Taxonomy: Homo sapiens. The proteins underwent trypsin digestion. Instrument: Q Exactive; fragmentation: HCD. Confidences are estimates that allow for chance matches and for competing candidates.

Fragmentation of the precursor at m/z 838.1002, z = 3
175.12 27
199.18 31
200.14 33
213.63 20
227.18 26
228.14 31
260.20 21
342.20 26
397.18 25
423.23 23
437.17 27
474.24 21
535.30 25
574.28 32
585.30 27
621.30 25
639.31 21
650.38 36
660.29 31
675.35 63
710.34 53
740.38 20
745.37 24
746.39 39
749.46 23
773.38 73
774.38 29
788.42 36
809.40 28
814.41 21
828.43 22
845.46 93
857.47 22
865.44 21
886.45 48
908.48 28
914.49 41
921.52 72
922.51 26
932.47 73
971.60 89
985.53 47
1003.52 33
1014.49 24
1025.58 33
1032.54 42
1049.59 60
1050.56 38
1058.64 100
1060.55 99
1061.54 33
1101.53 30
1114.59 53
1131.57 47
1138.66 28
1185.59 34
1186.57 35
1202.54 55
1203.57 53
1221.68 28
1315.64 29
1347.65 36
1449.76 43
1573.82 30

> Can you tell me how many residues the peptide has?
26 amino acid residues.

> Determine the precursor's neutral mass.
2511.279 Da, i.e. (m/z − 1.00728) × 3.

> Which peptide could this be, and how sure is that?
1. [Gln->pyro-Glu]-QLPTSEAVVSAVSEAGASGITEAQAR: 99%

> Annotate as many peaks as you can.
175.12 y1
675.35 y6
788.42 y7
845.46 y8
932.47 y9
1003.52 y10
1060.55 y11
1131.57 y12
1347.65 y14
423.23 b4
639.31 b6
710.34 b7
809.40 b8
908.48 b9
828.43 y8-NH3
914.49 y9-H2O
985.53 y10-H2O
621.30 b6-H2O
585.30 internal PTSEAV

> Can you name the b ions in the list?
b4, b6, b7, b8 and b9.